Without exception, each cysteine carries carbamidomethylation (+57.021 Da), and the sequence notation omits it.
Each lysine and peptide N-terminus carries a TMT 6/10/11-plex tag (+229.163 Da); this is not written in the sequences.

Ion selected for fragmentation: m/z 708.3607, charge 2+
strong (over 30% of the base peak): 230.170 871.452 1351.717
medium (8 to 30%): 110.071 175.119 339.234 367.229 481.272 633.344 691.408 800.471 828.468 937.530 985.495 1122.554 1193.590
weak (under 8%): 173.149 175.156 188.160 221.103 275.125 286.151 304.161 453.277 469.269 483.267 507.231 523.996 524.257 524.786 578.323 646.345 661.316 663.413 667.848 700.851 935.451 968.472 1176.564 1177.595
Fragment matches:
- y1 +R, 175.119
- y2 +E, 304.161
- y7, 935.451
- b1 +H, 367.229
- b2 +N, 481.272
- b3 +P, 578.323
- b4 +I, 691.408
- b5 +H, 828.468
- b6 2+ +H, 483.267
- y2-H2O, 286.151
- y4-CH4SO, 524.257
- y5-CH4SO, 661.316
- y7-CH4SO, 871.452
- y8-CH4SO, 985.495
- a1, 339.234
- a2, 453.277
- a4, 663.413
- a5, 800.471
- immonium H, 110.071
- whole tag, 230.170
Potential peptides:
* HNPIHHM(ox)ER | high, 99%
Calculated mass: 1414.7091 Da
Precursor error: -1.6 ppm
Backbone bonds with an ion: 8 of 8

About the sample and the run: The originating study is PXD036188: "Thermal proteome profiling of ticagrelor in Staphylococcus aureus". Organism of origin: Staphylococcus aureus. Digestion: trypsin. The instrument was Q Exactive.